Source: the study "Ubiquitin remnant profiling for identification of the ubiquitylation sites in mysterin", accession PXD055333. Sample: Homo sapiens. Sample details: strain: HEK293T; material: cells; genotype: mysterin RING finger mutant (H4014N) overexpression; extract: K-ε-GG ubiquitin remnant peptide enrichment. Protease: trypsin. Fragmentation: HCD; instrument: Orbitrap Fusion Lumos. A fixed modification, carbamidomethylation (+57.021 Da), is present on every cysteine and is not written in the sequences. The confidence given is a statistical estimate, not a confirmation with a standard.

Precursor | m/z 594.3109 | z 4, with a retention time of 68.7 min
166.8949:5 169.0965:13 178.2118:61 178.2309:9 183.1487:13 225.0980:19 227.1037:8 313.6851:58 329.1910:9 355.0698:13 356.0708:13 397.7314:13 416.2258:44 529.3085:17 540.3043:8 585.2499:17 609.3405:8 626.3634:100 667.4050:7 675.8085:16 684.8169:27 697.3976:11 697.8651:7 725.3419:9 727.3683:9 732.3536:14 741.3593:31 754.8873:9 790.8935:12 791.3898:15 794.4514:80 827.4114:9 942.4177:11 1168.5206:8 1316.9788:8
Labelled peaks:
- y3, 329.1910
- y4, 416.2258
- y5, 529.3085
- y6, 626.3634
- y6++, 313.6851
- y7, 697.3976
- y8, 794.4514
- y8++, 397.7314
- b2, 225.0980
- b5, 585.2499
- b7, 942.4177
- b9, 1168.5206
- b11++, 684.8169
- b12++, 741.3593
- b13++, 790.8935
- y6-NH3, 609.3405
- b11-H2O++, 675.8085
- b12-H2O++, 732.3536
- int. PA, 169.0965
- int. PE, 227.1037
- int. PESLL, 540.3043
- b13++ M+1, 791.3898
Possible peptides:
1. SHCTVK(+114.04)DPESLLVPAPLSGPR: 99%
Precursor error: +1.4 ppm
Matched intensity: 76%
Cleavages seen: 12 of 20
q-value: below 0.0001
Protein: Nonsense-mediated mRNA decay factor SMG8 (SMG8, Q8ND04)
Position in protein: 357-377
Organism: Homo sapiens
Measured neutral mass: 2373.214 Da